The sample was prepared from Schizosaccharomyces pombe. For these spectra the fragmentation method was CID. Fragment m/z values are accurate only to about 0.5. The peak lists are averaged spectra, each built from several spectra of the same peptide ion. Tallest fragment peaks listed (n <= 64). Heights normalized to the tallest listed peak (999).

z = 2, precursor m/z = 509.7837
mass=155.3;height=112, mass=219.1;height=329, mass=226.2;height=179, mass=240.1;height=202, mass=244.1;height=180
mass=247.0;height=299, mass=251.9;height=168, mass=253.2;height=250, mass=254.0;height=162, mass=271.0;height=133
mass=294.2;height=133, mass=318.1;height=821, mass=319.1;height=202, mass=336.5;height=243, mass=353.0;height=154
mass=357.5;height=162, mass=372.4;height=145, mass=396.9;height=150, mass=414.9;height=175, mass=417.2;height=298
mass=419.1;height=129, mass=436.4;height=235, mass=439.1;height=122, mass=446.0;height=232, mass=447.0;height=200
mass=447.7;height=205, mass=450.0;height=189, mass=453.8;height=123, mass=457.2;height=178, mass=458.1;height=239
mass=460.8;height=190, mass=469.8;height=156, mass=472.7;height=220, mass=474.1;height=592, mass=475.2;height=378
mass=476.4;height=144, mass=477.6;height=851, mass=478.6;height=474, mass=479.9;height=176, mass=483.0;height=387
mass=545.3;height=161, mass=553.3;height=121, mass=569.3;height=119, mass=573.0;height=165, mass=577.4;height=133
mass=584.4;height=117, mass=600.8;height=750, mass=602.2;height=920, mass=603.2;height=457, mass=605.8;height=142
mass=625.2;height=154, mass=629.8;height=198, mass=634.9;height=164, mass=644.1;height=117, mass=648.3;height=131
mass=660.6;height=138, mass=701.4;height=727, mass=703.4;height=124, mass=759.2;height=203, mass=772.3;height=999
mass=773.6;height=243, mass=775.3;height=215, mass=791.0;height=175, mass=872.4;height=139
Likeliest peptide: M(+15.99)VAVGSTLPK, 0.99
PTMs: oxidation on M1
Molecular formula: C44H79N11O14S
Theoretical neutral mass: 1017.5529 Da
Matched intensity: 40%
Cleavages seen: 8 of 9
Protein's organism: Schizosaccharomyces pombe
Explained peaks:
ion	m/z
a2	219.1
y2	244.1
b2	247.0
b3	318.1
b4	417.2
y9(2+)	436.4
y4	458.1
b5	474.1
y5	545.3
y6	602.2
y6 13C	603.2
y7	701.4
y8	772.3
b8	775.3
b9	872.4